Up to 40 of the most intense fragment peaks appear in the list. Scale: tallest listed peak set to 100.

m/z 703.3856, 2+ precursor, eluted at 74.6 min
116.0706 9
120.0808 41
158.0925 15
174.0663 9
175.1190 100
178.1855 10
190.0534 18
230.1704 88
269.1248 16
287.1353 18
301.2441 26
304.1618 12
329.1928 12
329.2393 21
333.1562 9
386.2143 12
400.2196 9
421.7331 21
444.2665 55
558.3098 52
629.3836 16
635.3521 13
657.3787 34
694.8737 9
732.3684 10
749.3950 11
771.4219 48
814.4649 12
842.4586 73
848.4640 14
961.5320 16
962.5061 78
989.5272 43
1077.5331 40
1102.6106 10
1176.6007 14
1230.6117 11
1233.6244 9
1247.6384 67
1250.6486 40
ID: (+229.16)-VDNVNAFIER, confident, 99%
PTMs: a TMT 6/10/11-plex tag on the N-terminus | Elemental formula: C59[13C]4H101N16[15N]O19 | Backbone bonds with an ion: 9 of 9 | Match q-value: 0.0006 | From protein: Spectrin beta chain, erythrocytic (SPTB, P11277) | Residues: 1747-1756 | Protein's organism: Homo sapiens | Neutral mass: 1404.757 Da
Peak assignments: 175.1190 is y1, 230.1704 is whole tag, 962.5061 is y8, 842.4586 is b6, 444.2665 is b2, 558.3098 is b3, 771.4219 is b5, 989.5272 is b7, 120.0808 is immonium F, 1077.5331 is y9, 657.3787 is b4, 301.2441 is a1, 329.2393 is b1, 287.1353 is y2-NH3, 629.3836 is a4, 961.5320 is a7, 158.0925 is y1-NH3, 848.4640 is y7, 635.3521 is y5, 814.4649 is a6, 304.1618 is y2, 749.3950 is y6, 732.3684 is y6-NH3, 1102.6106 is b8, 333.1562 is NAF internal, 400.2196 is y3-NH3, 694.8737 is parent-NH3^2+

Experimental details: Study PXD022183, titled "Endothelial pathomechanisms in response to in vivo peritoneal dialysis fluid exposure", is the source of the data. The sample was prepared from Homo sapiens. Enzyme used for proteolysis: trypsin. The peptide ions were fragmented by HCD; the mass spectrometer was Q Exactive.